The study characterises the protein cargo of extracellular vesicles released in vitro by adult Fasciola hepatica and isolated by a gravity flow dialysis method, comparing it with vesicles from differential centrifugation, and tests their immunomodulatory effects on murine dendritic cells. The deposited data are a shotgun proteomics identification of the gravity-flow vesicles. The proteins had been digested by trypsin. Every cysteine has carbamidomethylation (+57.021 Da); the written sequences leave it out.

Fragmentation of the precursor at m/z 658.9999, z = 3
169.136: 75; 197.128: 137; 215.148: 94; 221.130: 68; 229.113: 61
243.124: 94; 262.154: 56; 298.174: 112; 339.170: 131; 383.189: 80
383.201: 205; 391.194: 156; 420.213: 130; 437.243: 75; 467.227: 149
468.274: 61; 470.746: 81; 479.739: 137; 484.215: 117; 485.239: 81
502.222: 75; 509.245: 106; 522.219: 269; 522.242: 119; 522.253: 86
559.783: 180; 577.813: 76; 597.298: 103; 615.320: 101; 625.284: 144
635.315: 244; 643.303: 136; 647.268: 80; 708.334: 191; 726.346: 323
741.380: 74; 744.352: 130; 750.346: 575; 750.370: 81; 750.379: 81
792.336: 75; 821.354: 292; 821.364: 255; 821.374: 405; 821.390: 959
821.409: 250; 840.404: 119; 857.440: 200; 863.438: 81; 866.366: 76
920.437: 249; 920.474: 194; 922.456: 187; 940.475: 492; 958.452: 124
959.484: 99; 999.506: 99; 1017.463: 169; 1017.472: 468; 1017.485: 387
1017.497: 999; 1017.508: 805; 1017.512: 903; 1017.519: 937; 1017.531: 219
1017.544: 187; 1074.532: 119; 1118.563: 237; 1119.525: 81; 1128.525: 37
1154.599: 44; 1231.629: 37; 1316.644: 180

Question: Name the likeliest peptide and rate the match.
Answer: ELNQSATITPVADLMESR
Conf.: high, 99%

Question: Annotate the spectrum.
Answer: 262.154 [y2], 391.194 [y3], 522.242 [y4], 635.315 [y5], 750.346 [y6], 821.390 [y7], 920.437 [y8], 1017.508 [y9], 1118.563 [y10], 559.783 [y10++], 1231.629 [y11], 485.239 [b4], 643.303 [b6], 744.352 [b7], 857.440 [b8], 1154.599 [b11], 999.506 [y9-H2O], 339.170 [b3-H2O], 467.227 [b4-H2O], 625.284 [b6-H2O], 726.346 [b7-H2O], 840.404 [b8-NH3], 940.475 [b9-H2O]

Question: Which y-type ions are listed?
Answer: y2, y3, y4, y5, y6, y7, y8, y9, y10 and y11.